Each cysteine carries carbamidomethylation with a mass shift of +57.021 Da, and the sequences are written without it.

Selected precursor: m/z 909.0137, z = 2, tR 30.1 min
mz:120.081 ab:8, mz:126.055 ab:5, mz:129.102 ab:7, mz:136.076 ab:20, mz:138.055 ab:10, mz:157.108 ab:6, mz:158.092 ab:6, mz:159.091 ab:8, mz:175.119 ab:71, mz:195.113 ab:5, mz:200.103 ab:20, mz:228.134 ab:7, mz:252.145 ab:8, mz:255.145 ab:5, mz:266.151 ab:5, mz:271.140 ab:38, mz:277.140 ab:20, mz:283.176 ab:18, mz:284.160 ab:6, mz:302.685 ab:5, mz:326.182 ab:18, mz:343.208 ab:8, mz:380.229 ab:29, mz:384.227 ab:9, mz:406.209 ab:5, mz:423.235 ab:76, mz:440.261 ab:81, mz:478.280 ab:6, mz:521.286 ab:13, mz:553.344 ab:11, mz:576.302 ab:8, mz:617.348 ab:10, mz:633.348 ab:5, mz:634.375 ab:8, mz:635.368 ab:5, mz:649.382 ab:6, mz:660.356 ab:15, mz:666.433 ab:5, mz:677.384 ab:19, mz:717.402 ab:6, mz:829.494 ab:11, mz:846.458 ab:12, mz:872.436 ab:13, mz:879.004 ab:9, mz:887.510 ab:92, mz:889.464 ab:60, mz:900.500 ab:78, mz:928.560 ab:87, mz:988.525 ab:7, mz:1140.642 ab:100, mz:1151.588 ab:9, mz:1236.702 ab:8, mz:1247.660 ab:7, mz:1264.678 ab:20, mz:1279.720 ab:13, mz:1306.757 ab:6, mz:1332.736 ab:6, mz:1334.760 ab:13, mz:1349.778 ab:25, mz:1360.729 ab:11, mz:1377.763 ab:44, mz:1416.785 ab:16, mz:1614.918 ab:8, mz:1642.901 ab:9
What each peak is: y1 +R (175.119), y3 +PA (343.208), y4 +P (440.261), y5 +L (553.344), y6 +L (666.433), y7 +Y (829.494), y8 +V (928.560), y10 +PD (1140.642), y12^2 +HR (717.402), b2 +(+43.01)-GV (200.103), b3 +A (271.140), b4 +L (384.227), b5 +H (521.286), b6 +R (677.384), b8 +PD (889.464), b9 +V (988.525), b10 +Y (1151.588), b10^2 (576.302), b11 +L (1264.678), b12 +L (1377.763), b15 +PPA (1642.901), y1-H2O (157.108), y1-NH3 (158.092), y3-NH3 (326.182), y4-NH3 (423.235), y11-NH3 (1279.720), y12-NH3 (1416.785), b6-NH3 (660.356), b8-NH3 (872.436), b11-NH3 (1247.660), b12-NH3 (1360.729), a15 (1614.918), p-NH3^2 (900.500), int(PP) (195.113), int(PPA) (266.151), imm(Y) (136.076)
Proposed peptide: (+43.01)-GVALHRPDVYLLPPAR
Match probability: 85%
Runners-up: none
PTMs: carbamylation on the N-terminus | Formula: C83H133N25O21 | Theoretical neutral mass: 1816.0108 Da | Precursor mass error: +1.1 ppm | Share of listed intensity explained: 72% | Bond coverage: 12 of 15 | Observed mass: 1816.013 Da | Order not fixed by the main ion series: G1-V2, P7-D8, P14-A15

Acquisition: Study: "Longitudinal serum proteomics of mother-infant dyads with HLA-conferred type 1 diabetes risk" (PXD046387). The origin of the sample is Homo sapiens. Serum proteomes were profiled longitudinally in mother-infant dyads with HLA-conferred type 1 diabetes susceptibility, where infants were weaned to extensively hydrolyzed or regular infant formula. Maternal samples were taken in pregnancy, at delivery and postpartum, and infant samples from cord blood onward, to study feeding effects, dyad correlations and perinatal and age-related changes. Sample details: material: serum; clinical group: HLA-conferred type 1 diabetes risk; time: time of delivery. Enzyme used for proteolysis: trypsin. Fragmentation: HCD; instrument: Q Exactive HF.